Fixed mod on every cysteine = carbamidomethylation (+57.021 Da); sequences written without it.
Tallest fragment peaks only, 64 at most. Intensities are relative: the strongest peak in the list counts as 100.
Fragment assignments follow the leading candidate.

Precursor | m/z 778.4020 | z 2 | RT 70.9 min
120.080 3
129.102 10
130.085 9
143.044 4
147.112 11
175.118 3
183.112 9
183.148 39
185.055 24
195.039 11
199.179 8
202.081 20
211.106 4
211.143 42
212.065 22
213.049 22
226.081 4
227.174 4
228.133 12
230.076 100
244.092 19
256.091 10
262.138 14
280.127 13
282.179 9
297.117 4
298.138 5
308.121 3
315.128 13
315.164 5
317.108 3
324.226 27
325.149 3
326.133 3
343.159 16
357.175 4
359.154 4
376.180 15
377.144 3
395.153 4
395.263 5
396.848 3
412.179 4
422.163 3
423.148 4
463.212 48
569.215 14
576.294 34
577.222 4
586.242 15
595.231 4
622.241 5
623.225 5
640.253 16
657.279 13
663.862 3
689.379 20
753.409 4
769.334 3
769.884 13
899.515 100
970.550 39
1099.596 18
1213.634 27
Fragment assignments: 129.102 y1-H2O | 130.085 y1-NH3 | 147.112 y1 | 183.148 PI-CO internal | 199.179 II-CO internal | 202.081 a2 | 211.143 PI internal | 212.065 b2-H2O | 213.049 b2-NH3 | 226.081 NE-H2O internal | 227.174 II internal | 228.133 NL internal | 230.076 b2 | 244.092 NE internal | 262.138 y2 | 280.127 EAP-H2O internal | 282.179 API internal | 297.117 NEA-H2O internal | 298.138 EAP internal | 315.128 NEA internal | 315.164 a3 | 317.108 SND internal | 324.226 PII internal | 325.149 b3-H2O | 326.133 b3-NH3 | 343.159 b3 | 357.175 LNE internal | 359.154 y3-NH3 | 376.180 y3 | 395.263 APII internal | 412.179 NEAP internal | 463.212 y4 | 569.215 b5-NH3 | 576.294 y5 | 586.242 b5 | 640.253 b6-NH3 | 657.279 b6 | 663.862 y12 2+ | 689.379 y6 | 769.884 precursor-NH3 2+ | 899.515 y8 | 970.550 y9 | 1099.596 y10 | 1213.634 y11
Match: DNLNEAPIILSNDK
Match confidence: 99%
Chemical formula: C66H110N18O25
Calculated mass: 1554.7890 Da
Intensity explained: 88%
Bond coverage: 11 of 13
Protein: Bm8038 (Bm8038, A0A1I9GDZ8)
Residues: 16-29
Measured neutral mass: 1554.789 Da
Order not shown by the fragments: D1-N2, P7-I8

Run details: The biological source of the sample is Brugia malayi. Recorded for this sample: material: whole worms; time: adult female; treatment: PNGase F deglycosylation in 18O water; extract: total tryptic peptides (no enrichment). Cleavage enzyme: trypsin. Instrument: Q Exactive; fragmentation: HCD.